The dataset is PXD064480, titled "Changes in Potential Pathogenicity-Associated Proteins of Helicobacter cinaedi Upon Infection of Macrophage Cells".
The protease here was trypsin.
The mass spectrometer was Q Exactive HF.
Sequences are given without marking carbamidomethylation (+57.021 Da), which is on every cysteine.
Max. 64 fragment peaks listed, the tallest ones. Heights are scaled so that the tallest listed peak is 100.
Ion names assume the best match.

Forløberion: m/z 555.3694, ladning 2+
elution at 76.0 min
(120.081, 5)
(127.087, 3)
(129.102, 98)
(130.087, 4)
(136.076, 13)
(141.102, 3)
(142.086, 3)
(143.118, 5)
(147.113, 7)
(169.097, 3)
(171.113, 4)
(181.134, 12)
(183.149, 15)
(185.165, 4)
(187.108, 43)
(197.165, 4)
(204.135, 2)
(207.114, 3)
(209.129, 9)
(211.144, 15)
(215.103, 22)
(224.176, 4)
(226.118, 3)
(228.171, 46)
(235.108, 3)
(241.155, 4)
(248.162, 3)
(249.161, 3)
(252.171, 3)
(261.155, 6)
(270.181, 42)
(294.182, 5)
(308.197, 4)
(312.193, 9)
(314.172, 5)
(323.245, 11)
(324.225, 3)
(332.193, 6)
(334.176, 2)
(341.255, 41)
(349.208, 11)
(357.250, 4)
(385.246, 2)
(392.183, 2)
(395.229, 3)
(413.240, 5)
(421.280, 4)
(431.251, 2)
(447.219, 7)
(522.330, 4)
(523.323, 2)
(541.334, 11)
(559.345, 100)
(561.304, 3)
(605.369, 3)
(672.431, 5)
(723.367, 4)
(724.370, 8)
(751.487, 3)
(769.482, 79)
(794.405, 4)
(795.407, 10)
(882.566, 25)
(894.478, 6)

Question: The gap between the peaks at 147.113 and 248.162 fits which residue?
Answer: Difference 101.049, in line with threonine (T) (residue mass 101.048).

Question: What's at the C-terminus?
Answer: Residue: lysine (K).

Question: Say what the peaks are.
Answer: {"y(1) +K": 147.113, "y(2) +T": 248.162, "y(3) +T": 349.208, "y(5) +PL": 559.345, "y(6) +I": 672.431, "y(7) +P": 769.482, "y(7)++": 385.246, "y(8) +I": 882.566, "b(2) +VK": 228.171, "b(3) +I": 341.255, "y(1)-H2O": 129.102, "y(1)-NH3": 130.087, "y(5)-H2O": 541.334, "b(2)-NH3": 211.144, "b(3)-H2O": 323.245, "b(3)-NH3": 324.225, "b(4)-NH3": 421.280, "int PLT-H2O": 294.182, "int PIP": 308.197, "int PLT": 312.193, "int PLTT": 413.240, "int PIPLT": 522.330}

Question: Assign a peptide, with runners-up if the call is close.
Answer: VKIPIPLTTK - 0.99